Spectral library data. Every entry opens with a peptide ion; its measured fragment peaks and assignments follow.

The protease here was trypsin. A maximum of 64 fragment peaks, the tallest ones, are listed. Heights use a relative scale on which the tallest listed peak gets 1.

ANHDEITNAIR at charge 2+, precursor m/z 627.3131
1253.701 1.00; 1236.601 0.35; 1201.559 0.05; 1193.566 0.05; 1182.588 0.11 = y10+;
1165.569 0.06 = y10-NH3+; 1147.634 0.25; 1130.525 0.09; 1068.547 0.11; 1068.543 0.53 = y9+;
1050.528 0.04 = y9-H2O+; 1016.516 0.23; 931.486 0.71 = y8+; 913.464 0.05 = y8-H2O+; 884.461 0.11;
869.445 0.14; 867.441 0.05; 816.459 0.40 = y7+; 798.439 0.05 = y7-H2O+; 770.421 0.08;
768.401 0.19; 753.393 0.06; 687.413 0.21 = y6+; 683.389 0.05; 642.359 0.17;
610.287 0.13; 609.797 0.12; 513.305 0.12; 483.181 0.05; 473.288 0.05 = y4+;
438.171 0.07 = b4+; 421.148 0.07 = b4-NH3+; 385.253 0.33; 369.141 0.06; 323.145 0.08 = b3+;
314.172 0.05; 306.114 0.05; 305.133 0.09 = b3-H2O+; 288.167 0.05; 285.198 0.06;
271.140 0.06; 258.121 0.05; 253.095 0.10; 244.127 0.06; 241.083 0.06;
239.146 0.04; 239.116 0.17; 226.117 0.05; 217.102 0.05; 201.115 0.09;
195.093 0.06; 189.107 0.07; 175.119 0.28 = y1+; 173.106 0.07; 171.086 0.08;
169.082 0.05; 167.094 0.04; 156.075 0.04; 147.100 0.06; 141.076 0.04;
129.097 0.18; 127.077 0.08; 110.071 0.51 = H immonium; 102.053 0.07 = E immonium
How sure: 99%

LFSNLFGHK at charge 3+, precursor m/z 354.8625
802.420 0.11 = y7+; 715.391 0.07 = y6+; 601.345 0.07 = y5+; 488.261 0.11 = y4+; 460.348 0.09;
341.189 0.07 = y3+; 292.191 0.03; 285.010 1.00; 275.158 0.03; 268.979 0.07;
261.159 0.03 = b2+; 241.082 0.03; 233.165 0.10 = a2+; 207.113 0.06; 202.087 0.07;
195.089 0.06 = int GH; 171.149 0.07; 167.092 0.03 = int GH-CO; 157.104 0.04; 147.113 0.03 = y1+;
120.080 0.58 = F immonium; 110.071 0.06 = H immonium
How sure: 99%

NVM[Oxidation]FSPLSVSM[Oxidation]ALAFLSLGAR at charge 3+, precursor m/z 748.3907
1207.546 0.13 = b11-H2O+; 1188.661 0.16; 1165.648 0.08 = y11+; 1101.641 0.09 = y11-CH4SO+; 1082.572 0.39;
1082.567 0.11; 1064.559 0.11; 1060.516 0.12 = b10-H2O+; 1018.608 0.34 = y10+; 991.485 0.09 = b9+;
972.503 0.15; 969.496 0.09; 953.520 0.14; 947.571 0.41 = y9+; 936.493 0.07;
892.424 0.11 = b8+; 882.456 0.07; 874.412 0.14 = b8-H2O+; 856.407 0.07; 844.452 0.07;
840.445 0.17; 834.484 1.00 = y8+; 811.423 0.13; 805.392 0.12 = b7+; 763.449 0.71 = y7+;
730.359 0.07; 702.350 0.09; 683.360 0.10; 649.246 0.10; 616.381 0.29 = y6+;
605.349 0.13; 595.474 0.13; 595.255 0.21 = b5+; 570.276 0.12; 553.340 0.10;
547.396 0.10; 513.304 0.10; 505.311 0.08; 503.296 0.31 = y5+; 487.244 0.09;
457.178 0.08; 416.262 0.08 = y4+; 400.223 0.08; 361.155 0.16 = b3+; 306.111 0.09 = int SM[Oxidation]A;
295.114 0.08 = int M[Oxidation]F; 256.137 0.08; 244.123 0.08; 242.145 0.20; 235.088 0.15;
230.110 0.09; 227.156 0.14; 214.119 0.11 = b2+; 203.099 0.10; 201.124 0.07 = int LS;
186.123 0.22 = a2+; 175.119 0.11 = y1+; 159.099 0.09; 157.116 0.08; 147.112 0.10;
136.073 0.21; 129.092 0.12; 120.081 0.39 = F immonium; 110.071 0.08
How sure: 99%

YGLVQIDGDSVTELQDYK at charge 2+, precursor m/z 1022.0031
2024.964 0.06; 1610.762 0.10 = y14+; 1593.734 0.21 = y14-NH3+; 1591.754 0.14; 1482.697 0.49 = y13+;
1464.672 0.06 = y13-H2O+; 1369.611 1.00 = y12+; 1351.594 0.10 = y12-H2O+; 1301.603 0.07; 1254.584 0.30 = y11+;
1197.566 0.15 = y10+; 1173.528 0.07; 1087.520 0.08; 1082.535 0.22 = y9+; 1060.439 0.06;
1030.491 0.05 = b10-H2O+; 995.499 0.11 = y8+; 977.479 0.05; 945.415 0.07; 930.442 0.06;
927.405 0.05; 896.436 0.33 = y7+; 817.362 0.10; 799.347 0.07; 795.390 0.10 = y6+;
781.338 0.05; 704.274 0.05; 686.255 0.05; 674.393 0.06 = b6+; 666.347 0.24 = y5+;
646.389 0.05 = a6+; 629.368 0.05; 587.267 0.05; 575.284 0.05; 561.304 0.17 = b5+;
556.228 0.07; 553.261 0.16 = y4+; 544.278 0.06 = b5-NH3+; 536.238 0.07 = y4-NH3+; 533.309 0.06 = a5+;
516.285 0.06; 462.235 0.07; 445.207 0.11; 433.240 0.18 = b4+; 425.204 0.10 = y3+;
417.215 0.05; 405.249 0.21 = a4+; 398.239 0.06 = int GLVQ; 341.217 0.11 = int LVQ; 334.177 0.65 = b3+;
310.179 0.16 = y2+; 289.155 0.10; 271.145 0.10; 270.177 0.08; 242.152 0.14 = int QI;
228.134 0.20 = int VQ; 221.092 0.27 = b2+; 214.152 0.08; 201.134 0.05; 185.164 0.07;
174.160 0.14; 171.113 0.05 = int GL; 147.110 0.07; 129.101 0.21
How sure: 99%